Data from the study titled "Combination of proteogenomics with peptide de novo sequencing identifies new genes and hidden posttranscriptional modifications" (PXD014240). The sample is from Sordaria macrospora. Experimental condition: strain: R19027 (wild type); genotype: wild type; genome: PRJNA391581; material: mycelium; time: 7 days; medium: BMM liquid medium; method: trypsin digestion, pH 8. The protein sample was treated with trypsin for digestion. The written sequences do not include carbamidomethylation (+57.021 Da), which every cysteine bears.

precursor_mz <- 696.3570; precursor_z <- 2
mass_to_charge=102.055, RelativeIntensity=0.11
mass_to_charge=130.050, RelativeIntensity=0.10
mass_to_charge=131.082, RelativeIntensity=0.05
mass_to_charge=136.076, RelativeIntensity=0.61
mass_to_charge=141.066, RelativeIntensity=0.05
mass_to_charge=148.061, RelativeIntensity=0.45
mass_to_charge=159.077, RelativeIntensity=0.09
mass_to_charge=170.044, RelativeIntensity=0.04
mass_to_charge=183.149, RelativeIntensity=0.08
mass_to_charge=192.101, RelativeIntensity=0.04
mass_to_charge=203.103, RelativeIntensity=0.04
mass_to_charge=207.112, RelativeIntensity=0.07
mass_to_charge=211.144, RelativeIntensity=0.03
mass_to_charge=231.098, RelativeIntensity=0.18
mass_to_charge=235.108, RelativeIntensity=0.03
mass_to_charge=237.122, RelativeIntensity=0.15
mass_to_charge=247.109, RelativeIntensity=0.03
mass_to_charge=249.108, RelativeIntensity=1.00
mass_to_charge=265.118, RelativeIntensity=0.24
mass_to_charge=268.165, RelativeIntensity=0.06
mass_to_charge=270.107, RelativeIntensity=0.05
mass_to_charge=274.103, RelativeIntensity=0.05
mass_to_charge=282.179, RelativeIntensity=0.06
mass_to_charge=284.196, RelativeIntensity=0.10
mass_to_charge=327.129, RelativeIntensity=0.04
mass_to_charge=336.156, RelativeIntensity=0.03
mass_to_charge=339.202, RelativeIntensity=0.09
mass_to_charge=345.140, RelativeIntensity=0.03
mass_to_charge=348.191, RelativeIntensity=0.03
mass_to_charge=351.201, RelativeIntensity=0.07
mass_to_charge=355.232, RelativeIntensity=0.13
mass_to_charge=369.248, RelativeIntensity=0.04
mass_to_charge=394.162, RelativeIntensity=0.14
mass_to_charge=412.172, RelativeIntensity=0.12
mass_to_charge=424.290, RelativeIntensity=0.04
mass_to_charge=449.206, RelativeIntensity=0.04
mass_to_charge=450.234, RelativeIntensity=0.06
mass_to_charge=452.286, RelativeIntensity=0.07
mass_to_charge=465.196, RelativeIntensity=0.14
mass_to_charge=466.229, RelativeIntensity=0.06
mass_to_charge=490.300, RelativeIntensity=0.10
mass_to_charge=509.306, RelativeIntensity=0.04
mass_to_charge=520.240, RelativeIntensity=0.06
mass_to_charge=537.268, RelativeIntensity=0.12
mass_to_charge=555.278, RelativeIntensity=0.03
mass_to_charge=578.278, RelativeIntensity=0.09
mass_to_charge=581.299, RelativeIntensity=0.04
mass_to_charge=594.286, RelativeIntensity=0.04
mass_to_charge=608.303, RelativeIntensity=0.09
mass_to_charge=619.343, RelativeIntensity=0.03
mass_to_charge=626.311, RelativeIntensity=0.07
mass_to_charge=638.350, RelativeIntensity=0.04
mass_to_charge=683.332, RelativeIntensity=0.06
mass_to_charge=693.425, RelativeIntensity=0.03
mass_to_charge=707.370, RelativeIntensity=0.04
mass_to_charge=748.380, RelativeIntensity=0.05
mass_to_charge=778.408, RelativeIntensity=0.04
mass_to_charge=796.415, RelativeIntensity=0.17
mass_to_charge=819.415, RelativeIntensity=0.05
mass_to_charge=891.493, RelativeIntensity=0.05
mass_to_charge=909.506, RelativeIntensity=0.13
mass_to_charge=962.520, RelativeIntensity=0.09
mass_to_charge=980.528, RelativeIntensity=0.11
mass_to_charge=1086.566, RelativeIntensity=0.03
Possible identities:
1. ASEGPLAGILAYTE | 0.99
Modifications: none | Calculated monoisotopic mass: 1390.6980 Da | Precursor error: +1.0 ppm | From protein: Glyceraldehyde-3-phosphate dehydrogenase (GPD, Q8WZN0) | Observed mass: 1390.699 Da | Cleavage: one end was not made by the enzyme | Order not shown by the fragments: A1-S2, E3-G4, P5-L6
Peak labels: y1 148.061, y2 249.108, y3 412.172, b2 159.077, b4 345.140, b6 555.278, b7 626.311, b8 683.332, b9 796.415, b10 909.506, b11 980.528, y1-H2O 130.050, y2-H2O 231.098, y3-H2O 394.162, y4-H2O 465.196, y5-H2O 578.278, y7-H2O 748.380, y8-H2O 819.415, y11-H2O 1086.566, b2-H2O 141.066, b3-H2O 270.107, b4-H2O 327.129, b6-H2O 537.268, b7-H2O 608.303, b9-H2O 778.408, b10-H2O 891.493, b11-H2O 962.520, a2 131.082, internal PL-CO 183.149, internal AY-CO 207.112, internal PL 211.144, internal AY 235.108, internal YT-CO 237.122, internal YT-H2O 247.109, internal YT 265.118, internal GPL 268.165, internal SEG 274.103, internal PLA 282.179, internal GIL 284.196, internal AYT 336.156, internal GPLA 339.202, internal LAY 348.191, internal LAGI 355.232, internal PLAGI 452.286, imm(E) 102.055, imm(Y) 136.076